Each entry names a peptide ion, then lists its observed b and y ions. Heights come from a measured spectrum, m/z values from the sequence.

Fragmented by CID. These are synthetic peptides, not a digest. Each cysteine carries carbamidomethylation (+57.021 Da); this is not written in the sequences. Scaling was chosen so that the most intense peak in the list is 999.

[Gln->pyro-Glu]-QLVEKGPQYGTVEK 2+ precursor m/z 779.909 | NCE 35
276.155 -- 40 y2
324.192 -- 60 b3
375.224 -- 40 y3
453.234 -- 30 b4
476.271 -- 30 y4
513.766 -- 10 b9^2
533.293 -- 160 y5
542.277 -- 10 b10^2
553.796 -- 250 y10^2
581.329 -- 20 b5
592.801 -- 10 b11^2
618.317 -- 70 y11^2
638.351 -- 110 b6
642.335 -- 50 b12^2
667.851 -- 70 y12^2
696.356 -- 200 y6
706.856 -- 10 b13^2
724.393 -- 10 y13^2
735.404 -- 20 b7
824.415 -- 10 y7
863.462 -- 70 b8
921.468 -- 280 y8
978.489 -- 999 y9
1026.526 -- 50 b9
1083.547 -- 20 b10
1106.584 -- 120 y10
1184.595 -- 30 b11
1235.627 -- 30 y11
1283.663 -- 60 b12
1412.706 -- 90 b13

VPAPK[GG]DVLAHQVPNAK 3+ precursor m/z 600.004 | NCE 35
197.128 -- 67 b2
268.166 -- 100 b3
397.219 -- 233 y7^2
411.229 -- 67 b7^2
429.246 -- 300 y4
432.738 -- 100 y8^2
467.771 -- 33 b8^2
489.280 -- 67 y9^2
503.290 -- 33 b9^2
528.314 -- 200 y5
538.814 -- 400 y10^2
571.819 -- 300 b10^2
635.849 -- 266 b11^2
656.373 -- 233 y6
685.383 -- 133 b12^2
717.397 -- 100 y12^2
722.383 -- 200 b6
765.923 -- 999 y13^2
790.931 -- 67 b14^2
793.432 -- 166 y7
801.442 -- 599 y14^2
826.449 -- 133 b15^2
849.968 -- 300 y15^2
864.469 -- 67 y8
1005.573 -- 67 b9

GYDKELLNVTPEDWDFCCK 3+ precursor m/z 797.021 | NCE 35
307.143 -- 10 y2
467.174 -- 80 y3
516.772 -- 170 b9^2
567.295 -- 460 b10^2
593.257 -- 30 b5
614.242 -- 80 y4
615.822 -- 20 b11^2
628.739 -- 999 y9^2
679.263 -- 300 y10^2
680.343 -- 80 b12^2
706.341 -- 50 b6
729.269 -- 170 y5
737.857 -- 50 b13^2
785.819 -- 150 y12^2
819.425 -- 100 b7
830.896 -- 60 b14^2
842.361 -- 30 y13^2
888.410 -- 80 b15^2
915.349 -- 70 y6
933.468 -- 90 b8
961.944 -- 60 b16^2
1030.376 -- 40 y7
1032.536 -- 160 b9
1084.985 -- 20 y17^2
1121.975 -- 50 b18^2
1133.584 -- 430 b10
1159.418 -- 40 y8
1256.471 -- 519 y9
1357.519 -- 80 y10
1359.679 -- 30 b12

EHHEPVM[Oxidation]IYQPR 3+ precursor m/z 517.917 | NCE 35
175.119 -- 69 y1
200.619 -- 17 y3^2
267.109 -- 52 b2
272.172 -- 276 y2
282.150 -- 86 y4^2
315.635 -- 17 b5^2
338.692 -- 155 y5^2
365.169 -- 224 b6^2
400.230 -- 344 y3
404.168 -- 103 b3
412.210 -- 758 y6^2
438.687 -- 655 b7^2
461.744 -- 138 y7^2
495.229 -- 517 b8^2
510.271 -- 310 y8^2
533.210 -- 86 b4
563.294 -- 913 y4
574.792 -- 52 y9^2
576.761 -- 190 b9^2
630.263 -- 34 b5
640.790 -- 224 b10^2
643.322 -- 155 y10^2
676.378 -- 999 y5
689.316 -- 52 b11^2
711.851 -- 293 y11^2
729.331 -- 172 b6
823.413 -- 396 y6
876.367 -- 52 b7

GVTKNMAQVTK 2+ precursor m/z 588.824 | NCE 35
248.160 -- 120 y2
258.145 -- 40 b3
347.229 -- 120 y3
386.240 -- 40 b4
460.255 -- 260 y8^2
465.247 -- 40 b9^2
475.287 -- 130 y4
500.283 -- 110 b5
510.779 -- 639 y9^2
515.771 -- 80 b10^2
546.325 -- 230 y5
560.313 -- 60 y10^2
631.323 -- 70 b6
677.365 -- 260 y6
702.360 -- 60 b7
791.408 -- 999 y7
830.419 -- 160 b8
919.503 -- 150 y8
929.487 -- 260 b9
1020.551 -- 180 y9
1030.535 -- 140 b10

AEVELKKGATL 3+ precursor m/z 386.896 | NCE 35
201.087 -- 110 b2
309.203 -- 20 y6^2
365.745 -- 150 y7^2
429.198 -- 20 b4
430.266 -- 20 y8^2
479.800 -- 999 y9^2
514.293 -- 40 b10^2
544.322 -- 240 y10^2

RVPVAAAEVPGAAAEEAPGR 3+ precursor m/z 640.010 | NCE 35
226.653 -- 20 b4^2
256.177 -- 10 b2
297.690 -- 30 b6^2
329.193 -- 320 y3
329.661 -- 100 y6^2
333.208 -- 30 b7^2
353.230 -- 20 b3
365.180 -- 20 y7^2
397.730 -- 70 b8^2
400.230 -- 180 y4
436.217 -- 30 y9^2
447.264 -- 280 b9^2
452.298 -- 20 b4
464.728 -- 10 y10^2
495.790 -- 70 b10^2
513.254 -- 430 y11^2
523.335 -- 50 b5
524.301 -- 30 b11^2
529.273 -- 100 y5
559.819 -- 90 b12^2
562.788 -- 120 y12^2
594.372 -- 90 b6
595.338 -- 250 b13^2
627.310 -- 100 y13^2
630.857 -- 699 b14^2
658.315 -- 120 y6
662.828 -- 40 y14^2
665.409 -- 40 b7
695.378 -- 160 b15^2
698.347 -- 30 y15^2
729.353 -- 160 y7
733.865 -- 40 y16^2
759.899 -- 460 b16^2
783.400 -- 290 y17^2
794.452 -- 150 b8
795.418 -- 999 b17^2
800.390 -- 80 y8
831.926 -- 70 y18^2
843.944 -- 30 b18^2
871.427 -- 60 y9
872.455 -- 50 b19^2
881.460 -- 50 y19^2
893.520 -- 210 b9
928.448 -- 80 y10
1025.501 -- 240 y11

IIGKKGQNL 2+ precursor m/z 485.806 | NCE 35
227.175 -- 160 b2
246.145 -- 10 y2
284.197 -- 20 b3
372.722 -- 440 y7^2
412.292 -- 60 b4
420.259 -- 210 b8^2
429.264 -- 839 y8^2
540.387 -- 30 b5
559.320 -- 80 y5
597.408 -- 50 b6
725.467 -- 50 b7
744.436 -- 999 y7
857.520 -- 40 y8

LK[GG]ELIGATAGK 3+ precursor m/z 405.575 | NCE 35
188.613 -- 10 y4^2
204.134 -- 20 y2
224.132 -- 20 y5^2
243.140 -- 10 b3^2
252.642 -- 140 y6^2
275.171 -- 60 y3
299.682 -- 60 b4^2
309.184 -- 100 y7^2
356.229 -- 599 b2
376.219 -- 170 y4
384.734 -- 70 b6^2
420.253 -- 40 b7^2
447.256 -- 80 y5
470.777 -- 60 b8^2
485.272 -- 10 b3
504.278 -- 999 y6
506.295 -- 40 b9^2
551.317 -- 20 y10^2
598.356 -- 360 b4
617.362 -- 20 y7
711.440 -- 190 b5
768.461 -- 20 b6